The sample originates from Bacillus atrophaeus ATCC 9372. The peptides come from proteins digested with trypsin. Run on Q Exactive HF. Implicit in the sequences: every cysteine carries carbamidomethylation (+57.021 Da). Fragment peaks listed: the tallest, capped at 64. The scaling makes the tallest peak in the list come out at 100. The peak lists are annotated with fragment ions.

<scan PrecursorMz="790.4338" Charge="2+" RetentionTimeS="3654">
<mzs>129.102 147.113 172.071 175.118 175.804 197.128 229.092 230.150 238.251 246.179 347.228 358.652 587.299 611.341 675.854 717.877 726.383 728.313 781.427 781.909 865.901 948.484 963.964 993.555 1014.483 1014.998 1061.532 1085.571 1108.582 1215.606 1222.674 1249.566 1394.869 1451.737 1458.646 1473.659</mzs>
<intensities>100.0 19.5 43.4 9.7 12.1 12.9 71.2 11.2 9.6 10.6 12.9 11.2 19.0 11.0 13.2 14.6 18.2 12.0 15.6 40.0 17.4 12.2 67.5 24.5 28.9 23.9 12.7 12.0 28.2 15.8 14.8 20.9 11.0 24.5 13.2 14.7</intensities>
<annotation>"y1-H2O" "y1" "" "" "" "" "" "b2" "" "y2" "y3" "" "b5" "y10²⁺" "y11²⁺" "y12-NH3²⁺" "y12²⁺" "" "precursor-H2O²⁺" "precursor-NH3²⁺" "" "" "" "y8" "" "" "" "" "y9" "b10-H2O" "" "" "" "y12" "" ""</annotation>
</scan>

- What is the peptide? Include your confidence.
  KTEIDFELKETVK
Confidence in the match: high